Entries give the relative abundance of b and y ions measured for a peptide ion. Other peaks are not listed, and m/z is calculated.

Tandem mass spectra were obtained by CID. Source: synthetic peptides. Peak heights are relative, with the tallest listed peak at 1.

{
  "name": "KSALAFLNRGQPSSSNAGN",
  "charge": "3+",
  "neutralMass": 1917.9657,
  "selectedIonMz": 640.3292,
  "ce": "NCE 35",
  "mass": [190.082, 216.134, 261.119, 287.171, 375.162, 400.255, 462.194, 471.293, 501.298, 529.809, 549.226, 593.838, 594.771, 618.361, 651.313, 685.881, 724.847, 729.397, 731.445, 733.311, 772.913, 816.908, 829.934, 845.488, 861.370, 865.453, 893.963, 895.943, 918.391, 1058.611, 1074.492, 1186.669, 1188.535, 1283.722, 1301.619],
  "h": [0.02, 0.01, 0.02, 0.01, 0.01, 0.01, 0.02, 0.01, 0.03, 0.02, 0.02, 0.53, 0.35, 0.01, 0.01, 0.08, 0.01, 0.09, 0.01, 0.21, 0.07, 0.01, 0.25, 0.01, 0.01, 0.78, 1.00, 0.02, 0.01, 0.01, 0.01, 0.01, 0.01, 0.01, 0.01],
  "ion": ["y2", "b2", "y3", "b3", "y4", "b4", "y5", "b5", "b9++", "b10++", "y6", "b11++", "y12++", "b6", "y13++", "b13++", "y14++", "b14++", "b7", "y8", "b15++", "y16++", "b16++", "b8", "y9", "b17++", "b18++", "y18++", "y10", "b10", "y11", "b11", "y12", "b12", "y13"]
}

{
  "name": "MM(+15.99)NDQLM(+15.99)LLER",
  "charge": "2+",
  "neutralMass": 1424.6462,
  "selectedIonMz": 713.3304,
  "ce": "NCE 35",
  "mass": [279.083, 304.162, 339.186, 393.126, 417.246, 508.153, 517.271, 530.330, 574.292, 636.212, 647.810, 677.365, 749.296, 790.449, 896.331, 918.508, 1009.415, 1033.535, 1122.499, 1147.578, 1251.542, 1294.613],
  "h": [0.20, 0.42, 0.01, 0.07, 0.44, 0.28, 0.01, 0.57, 0.06, 0.15, 0.30, 0.58, 0.13, 0.46, 0.15, 0.43, 0.13, 0.22, 0.24, 1.00, 0.14, 0.01],
  "ion": ["b2", "y2", "y5++", "b3", "y3", "b4", "y8++", "y4", "y9++", "b5", "y10++", "y5", "b6", "y6", "b7", "y7", "b8", "y8", "b9", "y9", "b10", "y10"]
}

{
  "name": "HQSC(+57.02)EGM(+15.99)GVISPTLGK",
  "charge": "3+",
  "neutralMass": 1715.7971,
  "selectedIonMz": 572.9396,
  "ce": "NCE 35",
  "mass": [204.134, 257.097, 258.163, 266.125, 317.218, 321.619, 350.129, 353.157, 358.221, 407.755, 418.266, 423.647, 436.266, 452.158, 501.692, 509.784, 513.187, 515.319, 538.294, 558.234, 601.750, 602.351, 642.230, 650.276, 699.252, 715.435, 757.342, 785.853, 814.503, 846.287, 871.525, 903.308, 1002.377, 1018.560, 1075.582, 1115.461, 1202.493, 1204.624],
  "h": [0.01, 0.01, 0.01, 0.01, 0.01, 0.01, 0.01, 0.01, 0.05, 0.01, 0.01, 0.07, 0.04, 0.07, 1.00, 0.02, 0.01, 0.05, 0.03, 0.27, 0.03, 0.21, 0.01, 0.01, 0.02, 0.61, 0.03, 0.01, 0.01, 0.03, 0.05, 0.04, 0.04, 0.01, 0.01, 0.01, 0.01, 0.01],
  "ion": ["y2", "b4++", "y5++", "b2", "y3", "b5++", "b6++", "b3", "y7++", "y8++", "y4", "b7++", "y9++", "b8++", "b9++", "y10++", "b4", "y5", "y11++", "b10++", "b11++", "y6", "b5", "b12++", "b6", "y7", "b14++", "b15++", "y8", "b7", "y9", "b8", "b9", "y10", "y11", "b10", "b11", "y12"]
}

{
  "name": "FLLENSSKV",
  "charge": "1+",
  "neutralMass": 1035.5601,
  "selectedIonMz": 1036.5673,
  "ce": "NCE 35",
  "mass": [333.213, 374.244, 420.245, 503.286, 534.288, 617.329, 663.331, 704.361, 776.415, 791.393, 889.499, 919.488],
  "h": [0.03, 0.13, 0.19, 0.24, 0.80, 0.34, 0.55, 0.42, 0.93, 0.37, 0.10, 1.00],
  "ion": ["y3", "b3", "y4", "b4", "y5", "b5", "y6", "b6", "y7", "b7", "y8", "b8"]
}

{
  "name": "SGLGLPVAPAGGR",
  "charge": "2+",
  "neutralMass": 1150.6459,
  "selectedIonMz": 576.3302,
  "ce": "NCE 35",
  "mass": [175.119, 232.140, 258.145, 289.162, 315.166, 360.199, 362.709, 419.251, 428.250, 447.761, 457.252, 504.303, 525.303, 528.289, 532.814, 624.372, 627.357, 695.409, 724.410, 792.461, 837.494, 863.499, 894.516, 920.520, 977.541, 1007.600, 1064.621],
  "h": [0.01, 0.01, 0.01, 0.01, 0.04, 0.01, 0.04, 0.01, 0.51, 0.01, 0.07, 0.01, 0.01, 0.05, 0.01, 0.03, 0.01, 0.05, 1.00, 0.01, 0.02, 0.01, 0.03, 0.01, 0.01, 0.01, 0.01],
  "ion": ["y1", "y2", "b3", "y3", "b4", "y4", "y8++", "y9++", "b5", "y10++", "y5", "y11++", "b6", "y6", "y12++", "b7", "y7", "b8", "y8", "b9", "y9", "b10", "y10", "b11", "b12", "y11", "y12"]
}

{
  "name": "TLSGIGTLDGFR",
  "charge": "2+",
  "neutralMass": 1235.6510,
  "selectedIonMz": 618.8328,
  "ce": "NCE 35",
  "mass": [175.119, 215.139, 302.171, 322.187, 359.193, 379.209, 383.198, 439.740, 468.251, 472.277, 494.236, 511.767, 529.298, 568.309, 607.320, 630.346, 708.367, 743.430, 765.389, 858.457, 878.473, 915.478, 935.495, 1022.527, 1062.547, 1135.611],
  "h": [0.01, 0.10, 0.06, 0.07, 0.06, 0.15, 0.01, 0.04, 0.04, 0.24, 0.22, 0.61, 0.09, 0.05, 0.21, 0.02, 0.19, 0.05, 1.00, 0.07, 0.09, 0.04, 0.14, 0.43, 0.04, 0.01],
  "ion": ["y1", "b2", "b3", "y2", "b4", "y3", "y7++", "y8++", "y9++", "b5", "y4", "y10++", "b6", "y11++", "y5", "b7", "y6", "b8", "y7", "b9", "y8", "b10", "y9", "y10", "b11", "y11"]
}

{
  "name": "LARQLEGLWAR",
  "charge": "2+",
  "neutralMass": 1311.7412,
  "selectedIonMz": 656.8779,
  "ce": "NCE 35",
  "mass": [185.128, 246.156, 341.230, 356.211, 366.195, 384.722, 422.737, 432.235, 441.264, 469.288, 534.303, 545.319, 564.817, 569.822, 582.372, 600.336, 602.341, 711.415, 731.383, 768.436, 844.468, 881.520, 972.526, 1067.600, 1128.627, 1138.637, 1199.664],
  "h": [0.01, 0.05, 0.16, 0.01, 0.01, 0.01, 0.01, 0.14, 0.04, 0.10, 0.08, 0.06, 0.22, 0.06, 0.14, 0.12, 1.00, 0.72, 0.30, 0.10, 0.34, 0.44, 0.43, 0.22, 0.01, 0.37, 0.01],
  "ion": ["b2", "y2", "b3", "b6++", "y6++", "b7++", "y7++", "y3", "b8++", "b4", "b9++", "y4", "y9++", "b10++", "b5", "y10++", "y5", "b6", "y6", "b7", "y7", "b8", "y8", "b9", "y9", "b10", "y10"]
}

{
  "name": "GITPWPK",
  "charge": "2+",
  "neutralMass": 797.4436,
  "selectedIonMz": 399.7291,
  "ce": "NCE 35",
  "mass": [147.113, 171.113, 244.166, 264.152, 272.160, 314.676, 369.213, 371.218, 430.245, 527.298, 555.293, 628.345, 652.345, 741.429],
  "h": [0.02, 0.24, 0.10, 0.01, 0.29, 0.33, 0.01, 0.10, 0.01, 0.46, 0.04, 1.00, 0.02, 0.01],
  "ion": ["y1", "b2", "y2", "y4++", "b3", "y5++", "b4", "y6++", "y3", "y4", "b5", "y5", "b6", "y6"]
}

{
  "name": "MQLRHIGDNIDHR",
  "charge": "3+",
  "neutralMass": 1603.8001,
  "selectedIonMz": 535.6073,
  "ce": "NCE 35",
  "mass": [175.119, 214.106, 260.106, 265.149, 312.178, 333.679, 373.190, 385.183, 390.221, 413.694, 418.732, 427.205, 470.236, 476.245, 529.292, 533.267, 540.289, 589.809, 616.816, 647.322, 654.332, 666.350, 673.358, 715.852, 737.387, 769.359, 779.435, 826.380, 836.456, 939.464, 951.483, 1065.526, 1076.523, 1178.610, 1232.624, 1293.637],
  "h": [0.08, 0.01, 0.04, 0.01, 0.45, 0.04, 0.01, 0.09, 0.06, 0.03, 0.02, 0.05, 0.57, 0.13, 0.16, 0.01, 0.01, 0.04, 0.05, 1.00, 0.06, 0.26, 0.16, 0.06, 0.07, 0.26, 0.05, 0.08, 0.01, 0.01, 0.02, 0.01, 0.01, 0.01, 0.01, 0.01],
  "ion": ["y1", "y3++", "b2", "b4++", "y2", "b5++", "b3", "y6++", "b6++", "y7++", "b7++", "y3", "y8++", "b8++", "b4", "b9++", "y4", "b10++", "y10++", "b11++", "y5", "b5", "y11++", "b12++", "y12++", "y6", "b6", "y7", "b7", "y8", "b8", "b9", "y9", "b10", "y10", "b11"]
}

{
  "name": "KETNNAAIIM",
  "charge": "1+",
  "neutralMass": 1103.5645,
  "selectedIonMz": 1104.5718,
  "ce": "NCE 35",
  "mass": [359.193, 376.226, 447.264, 473.235, 518.301, 587.278, 632.344, 658.315, 729.353, 746.387, 842.437, 847.434, 955.521, 976.477],
  "h": [0.01, 0.01, 0.01, 0.02, 0.01, 0.02, 0.01, 0.08, 0.16, 0.01, 0.76, 0.01, 1.00, 0.01],
  "ion": ["b3", "y3", "y4", "b4", "y5", "b5", "y6", "b6", "b7", "y7", "b8", "y8", "b9", "y9"]
}

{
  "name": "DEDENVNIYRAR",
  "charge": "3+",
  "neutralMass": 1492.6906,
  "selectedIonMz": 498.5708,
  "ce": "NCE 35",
  "mass": [175.119, 245.077, 246.156, 283.164, 339.706, 360.104, 396.727, 402.257, 446.262, 489.146, 503.283, 565.320, 567.804, 603.189, 625.318, 660.297, 678.405, 702.258, 792.448, 816.301, 929.385],
  "h": [0.01, 0.10, 0.01, 0.01, 0.01, 0.02, 0.05, 0.01, 0.04, 0.02, 0.01, 0.01, 0.08, 0.01, 1.00, 0.01, 0.01, 0.01, 0.01, 0.01, 0.01],
  "ion": ["y1", "b2", "y2", "y4++", "y5++", "b3", "y6++", "y3", "y7++", "b4", "y8++", "y4", "y9++", "b5", "y10++", "b11++", "y5", "b6", "y6", "b7", "b8"]
}

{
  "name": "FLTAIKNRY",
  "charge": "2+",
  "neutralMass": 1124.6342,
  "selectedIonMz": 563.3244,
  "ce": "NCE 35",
  "mass": [182.081, 261.160, 290.664, 338.182, 347.206, 362.207, 382.724, 394.737, 433.245, 433.248, 452.225, 472.787, 489.790, 546.329, 580.320, 674.424, 693.404, 764.441, 788.466, 865.489, 944.568, 978.573],
  "h": [0.03, 0.15, 0.01, 0.03, 0.06, 0.09, 0.06, 0.01, 1.00, 1.00, 0.28, 0.30, 0.14, 0.13, 0.50, 0.01, 0.32, 0.24, 0.01, 0.46, 0.08, 0.01],
  "ion": ["y1", "b2", "y4++", "y2", "y5++", "b3", "y6++", "b7++", "b4", "y7++", "y3", "b8++", "y8++", "b5", "y4", "b6", "y5", "y6", "b7", "y7", "b8", "y8"]
}

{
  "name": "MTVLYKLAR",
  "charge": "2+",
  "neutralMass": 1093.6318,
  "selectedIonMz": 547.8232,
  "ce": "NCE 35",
  "mass": [175.119, 233.095, 244.171, 246.156, 325.703, 332.164, 359.240, 382.245, 425.249, 431.779, 445.248, 482.303, 487.335, 608.311, 650.398, 736.406, 763.482, 849.490, 862.551, 920.527, 963.599],
  "h": [0.04, 0.10, 0.01, 0.07, 0.03, 0.17, 0.23, 0.15, 0.01, 0.88, 0.10, 0.41, 0.50, 0.05, 1.00, 0.03, 0.73, 0.07, 0.37, 0.06, 0.10],
  "ion": ["y1", "b2", "y4++", "y2", "y5++", "b3", "y3", "y6++", "b7++", "y7++", "b4", "y8++", "y4", "b5", "y5", "b6", "y6", "b7", "y7", "b8", "y8"]
}